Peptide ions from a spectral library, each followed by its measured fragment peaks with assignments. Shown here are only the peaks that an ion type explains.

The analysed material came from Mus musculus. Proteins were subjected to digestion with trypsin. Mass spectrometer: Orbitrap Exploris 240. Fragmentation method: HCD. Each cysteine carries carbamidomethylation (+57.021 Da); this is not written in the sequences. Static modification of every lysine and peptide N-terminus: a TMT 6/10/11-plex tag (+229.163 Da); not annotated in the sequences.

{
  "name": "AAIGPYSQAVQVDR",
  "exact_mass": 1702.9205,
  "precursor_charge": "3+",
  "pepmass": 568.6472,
  "msms": [[136.076,3,"immonium Y"],[155.081,3,"GP internal"],[158.092,2,"y1-17"],[175.119,20,"y1"],[216.097,6,"SQ internal"],[228.134,4,"VQ internal"],[230.169,3,"intact tag"],[273.119,3,"y2-17"],[287.135,3,"SQA internal"],[290.146,4,"y2"],[299.171,3,"QAV internal"],[301.207,5,"b1"],[344.249,3,"a2"],[372.188,2,"y3-17"],[372.244,19,"b2"],[389.214,7,"y3"],[457.332,4,"a3"],[485.328,21,"b3"],[500.245,4,"y4-17"],[517.272,15,"y4"],[542.349,100,"b4"],[616.340,24,"y5"],[687.377,27,"y6"],[774.470,8,"a6"],[798.409,6,"y7-17"],[802.464,10,"b6"],[815.436,7,"y7"],[871.487,4,"b7-18"],[885.440,2,"y8-17"],[889.497,3,"b7"],[902.468,14,"y8"],[1065.531,3,"y9"]]
}
Probability correct: 0.99